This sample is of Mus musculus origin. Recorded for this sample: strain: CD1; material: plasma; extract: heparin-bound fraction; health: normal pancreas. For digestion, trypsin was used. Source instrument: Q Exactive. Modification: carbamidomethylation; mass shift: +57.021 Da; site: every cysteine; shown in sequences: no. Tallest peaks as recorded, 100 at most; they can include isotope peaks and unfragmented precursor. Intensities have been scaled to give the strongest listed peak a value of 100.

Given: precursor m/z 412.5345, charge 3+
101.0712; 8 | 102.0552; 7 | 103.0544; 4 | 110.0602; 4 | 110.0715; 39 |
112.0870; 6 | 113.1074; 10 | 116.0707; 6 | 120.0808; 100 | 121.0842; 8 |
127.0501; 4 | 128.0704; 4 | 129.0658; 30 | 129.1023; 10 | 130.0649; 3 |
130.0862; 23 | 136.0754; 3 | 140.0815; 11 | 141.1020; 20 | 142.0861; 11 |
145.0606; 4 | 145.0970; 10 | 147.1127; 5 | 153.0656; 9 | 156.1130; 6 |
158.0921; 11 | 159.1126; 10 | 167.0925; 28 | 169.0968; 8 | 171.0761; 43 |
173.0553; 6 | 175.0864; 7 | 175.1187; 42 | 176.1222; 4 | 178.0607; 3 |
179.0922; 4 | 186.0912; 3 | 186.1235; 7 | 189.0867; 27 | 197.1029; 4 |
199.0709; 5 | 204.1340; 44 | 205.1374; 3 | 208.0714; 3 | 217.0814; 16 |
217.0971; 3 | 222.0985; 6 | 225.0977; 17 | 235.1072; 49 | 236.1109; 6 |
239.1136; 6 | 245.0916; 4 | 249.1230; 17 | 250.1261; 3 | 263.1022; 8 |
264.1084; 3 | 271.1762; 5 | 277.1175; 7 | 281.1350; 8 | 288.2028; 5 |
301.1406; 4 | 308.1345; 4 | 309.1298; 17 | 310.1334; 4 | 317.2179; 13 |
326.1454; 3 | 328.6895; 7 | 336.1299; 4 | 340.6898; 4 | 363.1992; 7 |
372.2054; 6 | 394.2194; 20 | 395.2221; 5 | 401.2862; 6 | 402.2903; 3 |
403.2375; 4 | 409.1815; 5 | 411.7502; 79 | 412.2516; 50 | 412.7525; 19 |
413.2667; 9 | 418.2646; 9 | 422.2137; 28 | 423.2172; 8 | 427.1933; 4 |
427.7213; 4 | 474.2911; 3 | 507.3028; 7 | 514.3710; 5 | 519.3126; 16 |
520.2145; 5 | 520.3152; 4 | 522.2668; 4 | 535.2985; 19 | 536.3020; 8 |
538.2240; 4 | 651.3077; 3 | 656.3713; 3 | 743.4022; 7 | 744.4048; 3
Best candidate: no confident match
Precursor neutral mass: 1234.582 Da